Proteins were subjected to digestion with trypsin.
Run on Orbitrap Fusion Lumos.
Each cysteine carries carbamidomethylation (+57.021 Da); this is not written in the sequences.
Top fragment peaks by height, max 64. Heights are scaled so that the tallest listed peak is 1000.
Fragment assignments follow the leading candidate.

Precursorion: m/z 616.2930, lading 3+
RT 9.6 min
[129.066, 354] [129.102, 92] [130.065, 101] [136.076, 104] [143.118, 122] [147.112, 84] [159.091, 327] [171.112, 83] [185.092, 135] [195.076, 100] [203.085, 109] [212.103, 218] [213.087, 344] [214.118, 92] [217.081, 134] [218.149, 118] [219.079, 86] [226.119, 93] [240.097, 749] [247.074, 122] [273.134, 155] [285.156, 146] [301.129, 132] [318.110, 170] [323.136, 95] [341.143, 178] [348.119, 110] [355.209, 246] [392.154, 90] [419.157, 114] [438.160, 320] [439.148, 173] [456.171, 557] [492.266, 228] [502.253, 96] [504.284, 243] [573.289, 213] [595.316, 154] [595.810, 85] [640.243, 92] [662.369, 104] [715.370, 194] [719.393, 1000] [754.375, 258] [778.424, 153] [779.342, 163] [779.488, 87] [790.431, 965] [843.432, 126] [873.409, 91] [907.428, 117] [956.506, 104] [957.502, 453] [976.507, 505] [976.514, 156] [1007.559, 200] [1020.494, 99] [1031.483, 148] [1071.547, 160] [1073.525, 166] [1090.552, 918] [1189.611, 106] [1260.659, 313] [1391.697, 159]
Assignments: 147.112 (y_1+), 218.149 (y_2+), 355.209 (y_3+), 492.266 (y_4+), 662.369 (y_6+), 719.393 (y_7+), 790.431 (y_8+), 976.514 (y_9+), 1090.552 (y_10+), 1189.611 (y_11+), 595.316 (y_11++), 1260.659 (y_12+), 1391.697 (y_13+), 240.097 (b_2+), 341.143 (b_3+), 456.171 (b_4+), 129.102 (y_1-H2O+), 1073.525 (y_10-NH3+), 323.136 (b_3-H2O+), 438.160 (b_4-H2O+), 439.148 (b_4-NH3+), 640.243 (b_6-H2O+), 212.103 (a_2+), 129.066 (int(AG)), 143.118 (int(AV-CO)), 171.112 (int(AV)), 203.085 (int(MA)), 214.118 (int(VN)), 217.081 (int(TD)), 219.079 (int(DM-CO)), 247.074 (int(DM)), 273.134 (int(NW-CO)), 285.156 (int(AVN)), 301.129 (int(NW)), 318.110 (int(DMA)), 348.119 (int(TDM)), 419.157 (int(TDMA)), 159.091 (immonium W)
Plausible peptides:
- [Gln->pyro-Glu]-QQTDMAVNWAGGLHHAK (confidence 99%)
Precursor error: -0.5 ppm; Matched intensity: 68%; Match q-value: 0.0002; Precursor neutral mass: 1845.857 Da